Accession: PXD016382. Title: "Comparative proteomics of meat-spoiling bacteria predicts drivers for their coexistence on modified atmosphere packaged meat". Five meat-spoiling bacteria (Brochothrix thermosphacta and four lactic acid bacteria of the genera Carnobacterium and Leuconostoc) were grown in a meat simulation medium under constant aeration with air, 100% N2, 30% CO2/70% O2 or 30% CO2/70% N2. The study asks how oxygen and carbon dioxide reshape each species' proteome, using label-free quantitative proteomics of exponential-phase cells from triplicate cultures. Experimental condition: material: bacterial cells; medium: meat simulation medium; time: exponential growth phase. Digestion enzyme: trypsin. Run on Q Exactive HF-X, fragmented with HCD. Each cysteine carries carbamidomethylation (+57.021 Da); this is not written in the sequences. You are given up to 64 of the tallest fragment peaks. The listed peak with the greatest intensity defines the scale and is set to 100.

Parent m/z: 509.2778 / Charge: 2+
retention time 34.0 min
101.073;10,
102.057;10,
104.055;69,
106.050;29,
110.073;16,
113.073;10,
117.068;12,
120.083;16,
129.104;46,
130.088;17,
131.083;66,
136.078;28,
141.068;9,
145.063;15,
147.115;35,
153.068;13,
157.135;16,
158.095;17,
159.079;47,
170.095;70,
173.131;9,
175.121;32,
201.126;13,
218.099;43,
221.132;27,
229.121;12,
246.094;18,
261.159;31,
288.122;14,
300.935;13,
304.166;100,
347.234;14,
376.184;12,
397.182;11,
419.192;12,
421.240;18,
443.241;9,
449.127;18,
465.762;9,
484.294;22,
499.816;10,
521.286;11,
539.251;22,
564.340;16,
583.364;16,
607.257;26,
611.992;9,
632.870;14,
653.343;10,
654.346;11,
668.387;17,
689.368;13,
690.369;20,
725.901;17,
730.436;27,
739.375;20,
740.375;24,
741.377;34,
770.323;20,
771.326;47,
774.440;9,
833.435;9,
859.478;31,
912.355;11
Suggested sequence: SAEFVHSLK, 99%
Chemical formula: C46H72N12O14
Calculated monoisotopic mass: 1016.5291 Da
Mass error: +11.7 ppm
Backbone bonds with an ion: 7 of 8
Species: Carnobacterium maltaromaticum
Peak assignments: 102.057 (Imm-E); 110.073 (Imm-H); 120.083 (Imm-F); 129.104 (y1-H2O); 130.088 (y1-NH3); 131.083 (a2); 141.068 (b2-H2O); 147.115 (y1); 159.079 (b2); 288.122 (b3); 347.234 (y3); 421.240 (y7-H2O^2); 465.762 (y8^2); 484.294 (y4); 583.364 (y5); 730.436 (y6); 859.478 (y7)